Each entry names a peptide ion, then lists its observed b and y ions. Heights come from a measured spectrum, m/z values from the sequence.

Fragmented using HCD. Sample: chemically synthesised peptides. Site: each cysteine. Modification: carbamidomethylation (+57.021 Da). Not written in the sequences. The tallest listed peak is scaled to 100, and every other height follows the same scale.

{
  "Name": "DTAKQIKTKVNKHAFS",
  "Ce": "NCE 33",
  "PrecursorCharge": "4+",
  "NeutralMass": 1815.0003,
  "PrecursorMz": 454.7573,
  "peak_list": {"106.0499": [88, "y1"],"217.0819": [60, "b2"],"253.1183": [81, "y2"],"371.8924": [3, "b10^3+"],"387.2242": [8, "y10^3+"],"401.7140": [6, "y7^2+"],"416.2140": [15, "b4"],"443.7533": [8, "b8^2+"],"465.7614": [11, "y8^2+"],"507.8008": [14, "b9^2+"],"510.3035": [56, "y13^3+"],"516.2853": [65, "y9^2+"],"521.9704": [58, "b14^3+"],"533.9825": [100, "y14^3+"],"544.2725": [31, "b5"],"557.3350": [12, "b10^2+"],"567.6650": [23, "y15^3+"],"570.9932": [27, "b15^3+"],"580.3328": [36, "y10^2+"],"636.8748": [26, "y11^2+"],"657.3566": [23, "b6"],"678.4039": [15, "b12^2+"],"700.9041": [35, "y12^2+"],"703.3522": [25, "y6"],"764.9515": [10, "y13^2+"],"785.4516": [5, "b7"],"802.4206": [17, "y7"],"1031.5632": [8, "y9"],"1159.6582": [4, "y10"]}
}

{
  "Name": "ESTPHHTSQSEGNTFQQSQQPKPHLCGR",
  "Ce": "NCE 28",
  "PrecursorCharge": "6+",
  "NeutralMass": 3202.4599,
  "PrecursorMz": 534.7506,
  "peak_list": {"217.0819": [11, "b2"],"253.1312": [7, "y4^2+"],"321.6606": [9, "y5^2+"],"370.1870": [39, "y6^2+"],"392.1711": [24, "y3"],"434.2345": [8, "y7^2+"],"436.5594": [33, "y11^3+"],"479.2456": [27, "y12^3+"],"482.7609": [69, "y8^2+"],"503.2229": [13, "b9^2+"],"505.2551": [32, "y4"],"521.9318": [27, "y13^3+"],"546.7389": [10, "b10^2+"],"570.9546": [21, "y14^3+"],"610.8195": [10, "y10^2+"],"611.2602": [8, "b11^2+"],"639.7709": [21, "b12^2+"],"642.3140": [13, "y5"],"654.3355": [73, "y11^2+"],"689.3002": [10, "b6"],"696.7924": [40, "b13^2+"],"718.3648": [39, "y12^2+"],"739.3668": [100, "y6"],"747.3162": [33, "b14^2+"],"747.3248": [33, "b20^3+"],"782.3940": [20, "y13^2+"],"964.5145": [14, "y8"]}
}

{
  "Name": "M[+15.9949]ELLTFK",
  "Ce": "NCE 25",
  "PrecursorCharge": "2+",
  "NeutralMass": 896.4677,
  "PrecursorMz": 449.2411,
  "peak_list": {"147.1128": [35, "y1"],"277.0853": [38, "b2"],"294.1812": [39, "y2"],"311.2021": [4, "y5^2+"],"390.1693": [43, "b3"],"395.2289": [71, "y3"],"503.2534": [6, "b4"],"508.3130": [84, "y4"],"604.3011": [4, "b5"],"621.3970": [100, "y5"],"750.4396": [33, "y6"]}
}

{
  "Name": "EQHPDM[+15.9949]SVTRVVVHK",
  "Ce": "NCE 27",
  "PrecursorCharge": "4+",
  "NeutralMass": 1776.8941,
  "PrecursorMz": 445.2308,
  "peak_list": {"147.1128": [25, "y1"],"284.1717": [8, "y2"],"313.2029": [1, "y8^3+"],"342.2136": [1, "y9^3+"],"383.2401": [7, "y3"],"395.1674": [11, "b3"],"419.7665": [100, "y7^2+"],"461.9186": [24, "y12^3+"],"469.3007": [45, "y8^2+"],"507.6049": [12, "y13^3+"],"512.8167": [91, "y9^2+"],"544.6035": [18, "b14^3+"],"586.3344": [9, "y10^2+"],"643.8479": [7, "y11^2+"],"747.8721": [2, "b13^2+"]}
}

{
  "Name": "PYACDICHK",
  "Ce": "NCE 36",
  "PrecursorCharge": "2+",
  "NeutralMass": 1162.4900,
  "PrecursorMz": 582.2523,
  "peak_list": {"147.1128": [14, "y1"],"261.1234": [72, "b2"],"284.1717": [59, "y2"],"332.1605": [23, "b3"],"416.6757": [10, "y6^2+"],"444.2024": [58, "y3"],"452.1942": [2, "y7^2+"],"492.1911": [2, "b4"],"533.7259": [7, "y8^2+"],"557.2864": [28, "y4"],"607.2181": [13, "b5"],"672.3134": [20, "y5"],"720.3021": [3, "b6"],"832.3440": [48, "y6"],"903.3812": [100, "y7"],"1066.4445": [58, "y8"]}
}

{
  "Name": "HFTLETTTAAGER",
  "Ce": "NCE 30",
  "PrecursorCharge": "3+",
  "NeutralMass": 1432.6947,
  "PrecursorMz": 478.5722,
  "peak_list": {"175.1190": [25, "y1"],"216.6137": [1, "y4^2+"],"252.1323": [2, "y5^2+"],"285.1346": [32, "b2"],"302.6561": [4, "y6^2+"],"304.1616": [3, "y2"],"314.6581": [3, "b5^2+"],"353.1799": [1, "y7^2+"],"361.1830": [52, "y3"],"365.1819": [5, "b6^2+"],"386.1823": [16, "b3"],"432.2201": [100, "y4"],"468.2251": [1, "y9^2+"],"499.2664": [30, "b4"],"503.2572": [92, "y5"],"575.2910": [1, "y11^2+"],"604.3049": [64, "y6"],"628.3090": [43, "b5"],"630.2988": [1, "b12^2+"],"705.3526": [16, "y7"],"729.3566": [12, "b6"],"806.4003": [5, "y8"],"830.4043": [3, "b7"],"931.4520": [1, "b8"]}
}

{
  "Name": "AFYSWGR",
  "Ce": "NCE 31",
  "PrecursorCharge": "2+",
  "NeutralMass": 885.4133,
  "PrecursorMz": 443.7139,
  "peak_list": {"175.1190": [5, "y1"],"219.1128": [17, "b2"],"232.1404": [5, "y2"],"253.1295": [1, "y4^2+"],"334.6612": [1, "y5^2+"],"382.1761": [1, "b3"],"418.2197": [15, "y3"],"505.2518": [58, "y4"],"668.3151": [100, "y5"],"815.3835": [5, "y6"]}
}

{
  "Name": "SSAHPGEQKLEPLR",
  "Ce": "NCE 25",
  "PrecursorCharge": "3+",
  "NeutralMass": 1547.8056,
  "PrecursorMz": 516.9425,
  "peak_list": {"175.0713": [5, "b2"],"175.1190": [4, "y1"],"193.1315": [1, "y3^2+"],"246.1084": [1, "b3"],"288.2030": [1, "y2"],"314.1949": [3, "y5^2+"],"333.6457": [1, "b7^2+"],"378.2423": [4, "y6^2+"],"383.1674": [27, "b4"],"385.2558": [21, "y3"],"397.6750": [1, "b8^2+"],"442.2716": [10, "y7^2+"],"461.7225": [7, "b9^2+"],"480.2201": [1, "b5"],"506.7929": [1, "y8^2+"],"514.2984": [20, "y4"],"518.2645": [13, "b10^2+"],"535.3036": [5, "y9^2+"],"537.2416": [1, "b6"],"582.7858": [10, "b11^2+"],"583.8300": [100, "y10^2+"],"627.3824": [23, "y5"],"631.3122": [1, "b12^2+"],"652.3595": [11, "y11^2+"],"666.2842": [11, "b7"],"687.8781": [11, "y12^2+"],"731.3940": [2, "y13^2+"],"755.4774": [3, "y6"],"794.3428": [8, "b8"],"883.5359": [1, "y7"],"922.4377": [4, "b9"],"1069.6000": [1, "y9"],"1166.6528": [1, "y10"]}
}

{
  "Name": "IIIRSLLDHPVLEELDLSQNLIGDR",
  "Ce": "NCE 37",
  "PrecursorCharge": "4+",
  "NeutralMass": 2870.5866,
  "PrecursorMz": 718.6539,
  "peak_list": {"175.1190": [83, "y1"],"227.1754": [31, "b2"],"347.1674": [70, "y3"],"460.2514": [56, "y4"],"531.3269": [43, "b9^2+"],"573.3355": [24, "y5"],"629.3875": [52, "b11^2+"],"685.9296": [44, "b12^2+"],"687.3784": [62, "y6"],"750.4509": [71, "b13^2+"],"814.9722": [69, "b14^2+"],"902.4690": [48, "y8"],"924.5877": [58, "b8"],"929.0276": [100, "b16^2+"],"1061.6466": [60, "b9"]}
}

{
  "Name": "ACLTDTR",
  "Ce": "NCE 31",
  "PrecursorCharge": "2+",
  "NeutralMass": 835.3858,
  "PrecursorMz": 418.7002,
  "peak_list": {"175.1190": [8, "y1"],"232.0750": [32, "b2"],"276.1666": [100, "y2"],"383.1816": [3, "y6^2+"],"391.1936": [7, "y3"],"492.2412": [37, "y4"],"605.3253": [67, "y5"],"765.3560": [4, "y6"]}
}

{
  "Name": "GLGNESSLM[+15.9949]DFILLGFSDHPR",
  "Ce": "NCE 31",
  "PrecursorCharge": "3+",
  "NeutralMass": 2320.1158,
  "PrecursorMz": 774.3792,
  "peak_list": {"171.1128": [17, "b2"],"175.1190": [9, "y1"],"205.1190": [1, "y3^2+"],"228.1343": [5, "b3"],"272.1717": [24, "y2"],"342.1772": [2, "b4"],"379.6826": [4, "y6^2+"],"408.1934": [11, "y7^2+"],"409.2306": [25, "y3"],"464.7354": [10, "y8^2+"],"471.2198": [6, "b5"],"521.2775": [7, "y9^2+"],"524.2576": [6, "y4"],"558.2518": [2, "b6"],"577.8195": [2, "y10^2+"],"611.2896": [21, "y5"],"708.8671": [2, "y12^2+"],"758.3580": [17, "y6"],"758.3679": [17, "b8"],"782.3848": [12, "y13^2+"],"815.3795": [100, "y7"],"838.9269": [6, "y14^2+"],"882.4429": [11, "y15^2+"],"925.9589": [23, "y16^2+"],"928.4636": [48, "y8"],"990.4802": [7, "y17^2+"],"1020.4302": [8, "b10"],"1041.5476": [46, "y9"],"1047.5017": [2, "y18^2+"],"1076.0125": [10, "y19^2+"],"1154.6317": [13, "y10"],"1167.4987": [6, "b11"],"1280.5828": [6, "b12"],"1301.7001": [5, "y11"],"1393.6667": [2, "b13"],"1416.7271": [5, "y12"]}
}

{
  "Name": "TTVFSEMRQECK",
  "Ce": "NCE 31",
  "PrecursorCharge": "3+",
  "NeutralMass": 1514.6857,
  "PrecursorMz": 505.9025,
  "peak_list": {"147.1128": [12, "y1"],"203.1026": [22, "b2"],"302.1711": [1, "b3"],"307.1435": [18, "y2"],"426.1967": [9, "y6^2+"],"436.1860": [1, "y3"],"490.7180": [5, "y7^2+"],"534.2341": [30, "y8^2+"],"564.2446": [1, "y4"],"607.7682": [100, "y9^2+"],"657.3025": [74, "y10^2+"],"707.8263": [11, "y11^2+"],"720.3458": [2, "y5"],"851.3862": [5, "y6"],"980.4288": [4, "y7"],"1067.4608": [13, "y8"],"1214.5293": [4, "y9"]}
}

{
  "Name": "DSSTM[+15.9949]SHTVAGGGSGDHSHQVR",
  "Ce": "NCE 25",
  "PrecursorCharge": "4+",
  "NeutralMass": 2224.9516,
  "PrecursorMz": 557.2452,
  "peak_list": {"175.1190": [1, "y1"],"203.0663": [15, "b2"],"290.0983": [1, "b3"],"379.5112": [1, "y11^3+"],"382.2015": [3, "y6^2+"],"398.5184": [3, "y12^3+"],"422.1974": [7, "y13^3+"],"481.6978": [3, "b9^2+"],"511.7418": [2, "y9^2+"],"517.2164": [3, "b10^2+"],"534.5891": [2, "y16^3+"],"540.2525": [3, "y10^2+"],"563.5998": [7, "y17^3+"],"568.7632": [7, "y11^2+"],"597.2739": [29, "y12^2+"],"612.6116": [13, "y18^3+"],"626.3369": [1, "y5"],"632.7925": [37, "y13^2+"],"646.2941": [35, "y19^3+"],"675.3048": [100, "y20^3+"],"682.3267": [4, "y14^2+"],"704.3155": [3, "y21^3+"],"732.8505": [3, "y15^2+"],"844.8960": [1, "y17^2+"],"863.3199": [2, "b8"],"962.3884": [2, "b9"]}
}

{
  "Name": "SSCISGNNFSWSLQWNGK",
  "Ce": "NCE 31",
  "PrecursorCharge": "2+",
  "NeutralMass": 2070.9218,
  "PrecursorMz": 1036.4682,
  "peak_list": {"147.1128": [10, "y1"],"175.0713": [9, "b2"],"204.1343": [46, "y2"],"318.1772": [78, "y3"],"335.1020": [70, "b3"],"448.1860": [12, "b4"],"504.2565": [100, "y4"],"535.2181": [12, "b5"],"592.2396": [2, "b6"],"632.3151": [55, "y5"],"706.2825": [5, "b7"],"745.3992": [41, "y6"],"820.3254": [4, "b8"],"832.4312": [78, "y7"],"967.3938": [5, "b9"],"1018.5105": [36, "y8"],"1054.4258": [2, "b10"],"1105.5425": [55, "y9"],"1240.5051": [2, "b11"],"1252.6110": [22, "y10"],"1366.6538": [14, "y11"],"1480.6968": [6, "y12"],"1537.7183": [20, "y13"],"1624.7502": [33, "y14"],"1737.8344": [3, "y15"]}
}